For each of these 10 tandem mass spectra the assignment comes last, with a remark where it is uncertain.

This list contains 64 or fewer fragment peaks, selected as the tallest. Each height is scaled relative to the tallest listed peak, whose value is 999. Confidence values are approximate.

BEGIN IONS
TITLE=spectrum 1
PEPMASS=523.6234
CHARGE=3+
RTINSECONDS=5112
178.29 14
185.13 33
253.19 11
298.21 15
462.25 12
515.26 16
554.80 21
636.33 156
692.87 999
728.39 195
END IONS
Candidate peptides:
1) LALYDFVIEETKK (confidence 0.90)
Monoisotopic mass: 1567.8498 Da
Cleavages seen: 4 of 12
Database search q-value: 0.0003
Species: Mus musculus
Order taken from the database: D5-K13
Peak annotations:
m/z 692.87: y11++
m/z 728.39: y12++
m/z 636.33: y10++
m/z 185.13: b2
m/z 554.80: y9++
m/z 298.21: b3
m/z 462.25: y11+++

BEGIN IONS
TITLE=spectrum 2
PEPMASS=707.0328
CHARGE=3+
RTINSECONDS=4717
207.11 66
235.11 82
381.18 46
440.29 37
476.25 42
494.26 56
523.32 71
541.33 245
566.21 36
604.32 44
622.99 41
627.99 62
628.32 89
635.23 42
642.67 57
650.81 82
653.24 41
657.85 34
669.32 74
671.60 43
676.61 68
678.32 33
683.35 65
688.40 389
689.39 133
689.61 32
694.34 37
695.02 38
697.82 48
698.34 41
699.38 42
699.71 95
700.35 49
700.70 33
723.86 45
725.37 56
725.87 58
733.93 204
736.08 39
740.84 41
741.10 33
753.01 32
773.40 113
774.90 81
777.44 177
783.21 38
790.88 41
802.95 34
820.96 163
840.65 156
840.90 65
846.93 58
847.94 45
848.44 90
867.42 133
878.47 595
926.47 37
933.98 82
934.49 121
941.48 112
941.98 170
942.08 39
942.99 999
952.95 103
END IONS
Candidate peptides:
1) AYEDSSPSLLLSMTVPPRR (confidence 0.90)
Monoisotopic mass: 2118.0779 Da
Cleavages seen: 6 of 18
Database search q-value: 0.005
Species: Mus musculus
Order taken from the database: P7-R19
Peak annotations:
m/z 942.99: y17++
m/z 878.47: y16++
m/z 733.93: y13++
m/z 777.44: y14++
m/z 820.96: y15++
m/z 934.49: y17-NH3++
m/z 933.98: y17-H2O++
m/z 235.11: b2
m/z 207.11: a2
m/z 683.35: y18+++
m/z 635.23: b6-H2O
m/z 653.24: b6
m/z 566.21: b5

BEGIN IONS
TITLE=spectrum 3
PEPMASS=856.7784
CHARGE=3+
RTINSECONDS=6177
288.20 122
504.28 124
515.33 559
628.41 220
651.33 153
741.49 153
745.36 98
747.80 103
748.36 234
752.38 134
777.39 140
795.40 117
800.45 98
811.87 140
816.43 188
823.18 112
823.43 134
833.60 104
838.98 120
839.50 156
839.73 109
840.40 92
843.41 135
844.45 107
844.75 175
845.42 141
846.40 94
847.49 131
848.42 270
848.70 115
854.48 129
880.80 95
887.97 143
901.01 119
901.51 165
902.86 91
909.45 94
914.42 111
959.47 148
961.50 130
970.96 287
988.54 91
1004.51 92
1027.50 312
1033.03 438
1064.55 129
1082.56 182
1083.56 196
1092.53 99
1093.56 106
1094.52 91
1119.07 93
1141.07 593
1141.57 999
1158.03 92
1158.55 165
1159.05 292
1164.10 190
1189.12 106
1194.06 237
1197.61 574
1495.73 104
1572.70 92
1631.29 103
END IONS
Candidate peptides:
1) AAVYVGSFSWWTTDQQLIQVIR (confidence 0.90)
Monoisotopic mass: 2567.3173 Da
Cleavages seen: 9 of 21
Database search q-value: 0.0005
Species: Mus musculus
Order taken from the database: A1-V3, S7-F8, S9-Q16, Q19-V20, I21-R22
Peak annotations:
m/z 515.33: y4
m/z 1033.03: y17++
m/z 628.41: y5
m/z 1164.10: y19++
m/z 1082.56: y18++
m/z 741.49: y6
m/z 777.39: b8-H2O
m/z 504.28: b5
m/z 288.20: y2
m/z 795.40: b8
m/z 1004.51: y16++

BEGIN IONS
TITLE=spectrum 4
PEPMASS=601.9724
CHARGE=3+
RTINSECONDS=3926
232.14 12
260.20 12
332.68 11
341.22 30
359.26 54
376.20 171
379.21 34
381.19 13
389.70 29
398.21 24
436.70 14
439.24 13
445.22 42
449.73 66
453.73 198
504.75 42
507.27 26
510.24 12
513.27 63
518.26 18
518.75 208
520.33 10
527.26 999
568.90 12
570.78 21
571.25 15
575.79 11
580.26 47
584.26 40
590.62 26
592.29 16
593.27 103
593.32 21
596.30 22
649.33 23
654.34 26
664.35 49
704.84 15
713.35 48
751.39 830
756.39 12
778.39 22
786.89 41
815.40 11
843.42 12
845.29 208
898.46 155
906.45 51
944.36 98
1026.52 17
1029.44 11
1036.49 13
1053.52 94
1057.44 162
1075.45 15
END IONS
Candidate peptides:
1) RPAGGPQNQFPFQFGR (confidence 0.99)
Monoisotopic mass: 1802.8965 Da
Cleavages seen: 10 of 15
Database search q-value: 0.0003
Species: Mus musculus
Order taken from the database: R1-G5, P6-Q7
Peak annotations:
m/z 527.26: b10++
m/z 751.39: y6
m/z 518.75: b10-NH3++
m/z 453.73: b9++
m/z 376.20: y6++
m/z 898.46: y7
m/z 1053.52: b10
m/z 449.73: y7++
m/z 906.45: b9
m/z 664.35: b7
m/z 713.35: b13++
m/z 445.22: b9-NH3++
m/z 786.89: b14++
m/z 379.21: y3
m/z 389.70: b8++
m/z 507.27: y4
m/z 654.34: y5
m/z 649.33: b12++
m/z 596.30: precursor-NH3+++
m/z 570.78: y9++
m/z 518.26: b10-H2O++
m/z 1026.52: y8
m/z 704.84: b13-NH3++
m/z 439.24: b5
m/z 1036.49: b10-NH3
m/z 381.19: b8-NH3++
m/z 232.14: y2
m/z 815.40: b15++
m/z 575.79: b11++
m/z 332.68: b7++

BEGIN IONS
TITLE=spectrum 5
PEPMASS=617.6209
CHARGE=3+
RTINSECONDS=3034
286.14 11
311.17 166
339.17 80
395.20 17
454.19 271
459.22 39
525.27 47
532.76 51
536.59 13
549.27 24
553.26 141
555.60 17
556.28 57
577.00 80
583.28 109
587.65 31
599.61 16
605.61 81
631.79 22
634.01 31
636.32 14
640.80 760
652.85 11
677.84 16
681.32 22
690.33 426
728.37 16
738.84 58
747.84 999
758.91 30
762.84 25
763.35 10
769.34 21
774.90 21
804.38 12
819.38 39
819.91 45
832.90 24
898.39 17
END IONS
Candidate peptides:
1) EGGIDVDTFQEREEAR (confidence 0.99)
Monoisotopic mass: 1849.8442 Da
Cleavages seen: 10 of 15
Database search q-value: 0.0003
Species: Mus musculus
Order taken from the database: E1-G2, E11-E13, E14-R16
Peak annotations:
m/z 747.84: y12++
m/z 640.80: y10++
m/z 690.33: y11++
m/z 454.19: b5-H2O
m/z 553.26: b6-H2O
m/z 583.28: y9++
m/z 339.17: b4-H2O
m/z 738.84: b13++
m/z 532.76: y8++
m/z 459.22: y7++
m/z 832.90: y14++
m/z 631.79: y10-H2O++
m/z 769.34: b8-H2O
m/z 395.20: y6++
m/z 555.60: y14+++
m/z 536.59: y13+++
m/z 804.38: y13++
m/z 286.14: internal GID

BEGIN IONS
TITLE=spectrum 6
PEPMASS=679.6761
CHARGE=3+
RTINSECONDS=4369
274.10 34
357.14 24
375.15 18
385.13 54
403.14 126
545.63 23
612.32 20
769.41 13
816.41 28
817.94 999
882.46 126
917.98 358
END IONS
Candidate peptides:
1) DSAEPLPPLSPQAWAWSGK (confidence 0.60)
Peak annotations:
m/z 817.94: y15++
m/z 917.98: y17++
m/z 882.46: y16++
m/z 403.14: b4
m/z 385.13: b4-H2O
m/z 274.10: b3
m/z 612.32: y17+++
m/z 375.15: a4
m/z 769.41: y14++

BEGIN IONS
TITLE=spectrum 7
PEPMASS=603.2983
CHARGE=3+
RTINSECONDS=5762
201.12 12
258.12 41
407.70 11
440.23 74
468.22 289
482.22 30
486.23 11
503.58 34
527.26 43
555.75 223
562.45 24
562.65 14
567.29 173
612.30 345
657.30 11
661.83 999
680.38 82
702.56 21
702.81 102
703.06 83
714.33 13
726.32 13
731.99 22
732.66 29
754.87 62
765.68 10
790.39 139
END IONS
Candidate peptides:
1) EVAWVIFDEIHYMR (confidence 0.90)
Monoisotopic mass: 1806.8763 Da
Cleavages seen: 6 of 13
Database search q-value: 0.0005
Species: Mus musculus
Order taken from the database: E1-V2, D8-R14
Peak annotations:
m/z 661.83: y10++
m/z 612.30: y9++
m/z 468.22: b4-H2O
m/z 555.75: y8++
m/z 567.29: b5-H2O
m/z 790.39: y12++
m/z 680.38: b6-H2O
m/z 754.87: y11++
m/z 527.26: y12+++
m/z 258.12: internal AW
m/z 503.58: y11+++
m/z 482.22: y7++
m/z 201.12: a2
m/z 486.23: b4

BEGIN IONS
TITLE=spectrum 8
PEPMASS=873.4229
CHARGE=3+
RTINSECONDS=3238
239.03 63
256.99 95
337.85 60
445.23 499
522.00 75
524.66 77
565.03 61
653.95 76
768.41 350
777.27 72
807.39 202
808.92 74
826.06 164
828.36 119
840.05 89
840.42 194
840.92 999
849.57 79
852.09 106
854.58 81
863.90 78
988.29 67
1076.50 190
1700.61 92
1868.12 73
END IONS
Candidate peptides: unknown

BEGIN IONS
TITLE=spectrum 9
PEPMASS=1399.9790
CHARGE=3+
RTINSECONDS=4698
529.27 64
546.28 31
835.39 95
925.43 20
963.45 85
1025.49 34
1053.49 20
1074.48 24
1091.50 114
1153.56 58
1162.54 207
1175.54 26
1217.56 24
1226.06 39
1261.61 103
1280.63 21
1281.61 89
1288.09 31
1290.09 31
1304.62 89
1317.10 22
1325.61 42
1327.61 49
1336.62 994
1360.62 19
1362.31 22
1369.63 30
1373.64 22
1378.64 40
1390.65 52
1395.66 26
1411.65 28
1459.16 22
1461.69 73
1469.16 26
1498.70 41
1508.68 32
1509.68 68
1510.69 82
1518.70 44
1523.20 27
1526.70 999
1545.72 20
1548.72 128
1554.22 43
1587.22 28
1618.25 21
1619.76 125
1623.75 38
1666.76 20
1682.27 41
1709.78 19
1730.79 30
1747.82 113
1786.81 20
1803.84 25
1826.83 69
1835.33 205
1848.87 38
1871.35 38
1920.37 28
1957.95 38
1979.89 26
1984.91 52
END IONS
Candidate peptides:
1) DRVSAPPGSSAQQNMPPQMM[Oxidation]GGPIQASAEVAQQGTMWQGR (confidence 0.80)
2) DRVSAPPGSSAQQNMPPQM[Oxidation]MGGPIQASAEVAQQGTMWQGR (confidence 0.20)
The peaks do not settle the modification site.
Species: Mus musculus
Peak annotations, taking the likeliest candidate:
m/z 1526.70: b15
m/z 1336.62: y25++
m/z 1162.54: y10
m/z 1835.33: y35++
m/z 1548.72: y14
m/z 1619.76: y15
m/z 1091.50: y9
m/z 1747.82: y16
m/z 1261.61: y11
m/z 835.39: y7
m/z 1281.61: b13
m/z 1304.62: y25-CH4SO++
m/z 963.45: y8
m/z 1510.69: b15-NH3 isotope
m/z 1461.69: y13
m/z 1826.83: b36++
m/z 1509.68: b15-NH3
m/z 529.27: b5
m/z 1153.56: b12
m/z 1390.65: y12
m/z 1327.61: y25-H2O++
m/z 1518.70: b30++
m/z 1554.22: b31++
m/z 1325.61: b26++
m/z 1682.27: b33++
m/z 1498.70: a15
m/z 1378.64: b14-NH3
m/z 1226.06: b24++
m/z 1848.87: b18
m/z 1957.95: y18
m/z 1623.75: b16
m/z 1025.49: b11
m/z 1508.68: b15-H2O
m/z 1290.09: b25++
m/z 1288.09: y24++
m/z 546.28: y4
m/z 1730.79: y16-NH3
m/z 1587.22: y29++
m/z 1523.20: y28++
m/z 1469.16: b29++
m/z 1175.54: y22++
m/z 1979.89: b19
m/z 1395.66: b14
m/z 1217.56: b24-NH3++
m/z 1074.48: y9-NH3
m/z 1317.10: b26-NH3++
m/z 1459.16: y27++
m/z 1618.25: b32++
m/z 1786.81: y34++
m/z 1545.72: b31-NH3++
m/z 1709.78: y32++
m/z 1360.62: b27-NH3++

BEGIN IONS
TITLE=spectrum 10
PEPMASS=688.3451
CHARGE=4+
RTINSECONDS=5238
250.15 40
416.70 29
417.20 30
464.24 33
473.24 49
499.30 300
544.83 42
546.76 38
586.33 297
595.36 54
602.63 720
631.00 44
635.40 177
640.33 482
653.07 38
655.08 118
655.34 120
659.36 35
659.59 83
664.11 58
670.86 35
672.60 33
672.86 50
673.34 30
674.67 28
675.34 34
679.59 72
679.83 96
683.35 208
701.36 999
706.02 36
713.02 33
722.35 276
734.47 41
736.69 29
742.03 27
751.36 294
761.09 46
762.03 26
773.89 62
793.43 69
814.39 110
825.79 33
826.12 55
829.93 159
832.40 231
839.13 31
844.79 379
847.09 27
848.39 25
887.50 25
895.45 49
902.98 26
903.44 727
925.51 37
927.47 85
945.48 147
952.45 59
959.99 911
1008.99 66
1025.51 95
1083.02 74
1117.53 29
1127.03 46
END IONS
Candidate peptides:
1) DPGEVRPDITHQSLLM[Oxidation]LMDSPLNR (confidence 0.90)
Monoisotopic mass: 2749.3527 Da
Cleavages seen: 7 of 23
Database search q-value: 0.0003
Species: Mus musculus
Order taken from the database: P2-L15, P21-R24
Peak annotations:
m/z 701.36: y6
m/z 959.99: b17++
m/z 903.44: b16++
m/z 602.63: b16+++
m/z 640.33: b17+++
m/z 499.30: y4
m/z 586.33: y5
m/z 722.35: b19+++
m/z 832.40: y7
m/z 683.35: y6-H2O
m/z 829.93: b15++
m/z 945.48: y8
m/z 814.39: y7-H2O
m/z 1025.51: b18++
m/z 927.47: y8-H2O
m/z 659.59: y23++++
m/z 1083.02: b19++
m/z 473.24: y8++
m/z 250.15: y4++
m/z 546.76: y9++
m/z 464.24: y8-H2O++
m/z 417.20: y7++ isotope
m/z 416.70: y7++
m/z 1117.53: b20-H2O++
m/z 848.39: b8-H2O

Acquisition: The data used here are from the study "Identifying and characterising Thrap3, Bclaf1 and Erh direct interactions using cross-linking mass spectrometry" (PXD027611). Sample from Mus musculus. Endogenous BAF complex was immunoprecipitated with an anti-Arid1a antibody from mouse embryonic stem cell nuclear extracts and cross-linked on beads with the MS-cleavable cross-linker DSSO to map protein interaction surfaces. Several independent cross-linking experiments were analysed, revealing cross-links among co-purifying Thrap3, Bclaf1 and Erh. Sample conditions: strain: mouse embryonic stem cells; material: nuclear extract; treatment: DSSO cross-linking; extract: anti-ARID1A immunoprecipitation, high-pH reversed-phase fractionated. Digestion protease: trypsin. The mass spectrometer used was Orbitrap Fusion Lumos, with CID as the fragmentation method.